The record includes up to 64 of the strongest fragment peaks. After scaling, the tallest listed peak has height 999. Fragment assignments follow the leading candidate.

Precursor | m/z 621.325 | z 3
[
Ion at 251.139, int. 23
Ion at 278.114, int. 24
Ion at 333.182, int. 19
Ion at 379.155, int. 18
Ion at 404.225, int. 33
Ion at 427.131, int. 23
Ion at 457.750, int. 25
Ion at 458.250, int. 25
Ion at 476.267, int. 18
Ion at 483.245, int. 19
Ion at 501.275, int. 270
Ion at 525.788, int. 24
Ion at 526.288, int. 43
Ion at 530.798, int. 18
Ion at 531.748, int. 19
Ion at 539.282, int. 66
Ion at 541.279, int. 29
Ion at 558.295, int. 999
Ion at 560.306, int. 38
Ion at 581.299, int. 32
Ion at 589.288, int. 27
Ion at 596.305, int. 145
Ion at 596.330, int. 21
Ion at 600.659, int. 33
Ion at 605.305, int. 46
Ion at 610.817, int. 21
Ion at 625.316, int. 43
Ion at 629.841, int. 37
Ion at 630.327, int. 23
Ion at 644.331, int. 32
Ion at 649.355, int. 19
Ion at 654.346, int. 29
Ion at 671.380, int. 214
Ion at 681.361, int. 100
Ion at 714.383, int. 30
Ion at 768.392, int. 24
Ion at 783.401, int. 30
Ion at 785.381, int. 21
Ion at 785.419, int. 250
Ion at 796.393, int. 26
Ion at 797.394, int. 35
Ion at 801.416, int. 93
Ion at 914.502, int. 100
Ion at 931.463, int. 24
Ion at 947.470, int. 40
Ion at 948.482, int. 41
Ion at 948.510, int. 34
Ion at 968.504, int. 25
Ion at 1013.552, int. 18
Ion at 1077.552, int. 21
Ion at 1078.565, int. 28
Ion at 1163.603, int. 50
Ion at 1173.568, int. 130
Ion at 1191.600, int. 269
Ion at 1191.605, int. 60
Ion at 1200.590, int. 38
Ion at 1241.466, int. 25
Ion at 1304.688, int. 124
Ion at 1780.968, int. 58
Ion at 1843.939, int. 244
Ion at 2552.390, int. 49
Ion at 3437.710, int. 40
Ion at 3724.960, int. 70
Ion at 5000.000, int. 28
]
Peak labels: 251.139 = y5²⁺ | 278.114 = internal YN | 333.182 = y3 | 404.225 = y4 | 457.750 = b8²⁺ | 458.250 = b8²⁺+i | 501.275 = y5 | 539.282 = b9²⁺ | 541.279 = y6-NH3 | 558.295 = y6 | 596.305 = b10²⁺ | 644.331 = b11-NH3²⁺ | 654.346 = y7-NH3 | 671.380 = y7 | 681.361 = b12²⁺ | 714.383 = b6 | 768.392 = y8-NH3 | 783.401 = b7-H2O | 785.419 = y8 | 801.416 = b7 | 914.502 = b8 | 931.463 = y9-NH3 | 948.482 = y9 | 1077.552 = b9 | 1163.603 = a10 | 1173.568 = b10-H2O | 1191.605 = b10 | 1304.688 = b11
Candidate: M[Oxidation]PDKIISLYNIGPAASR, probability 0.70; alternatively MP[Oxidation]DKIISLYNIGPAASR, probability 0.25
The fragments leave the site open.

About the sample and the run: The digest was prepared with trypsin. Note that the data were acquired on timsTOF Pro with CID fragmentation.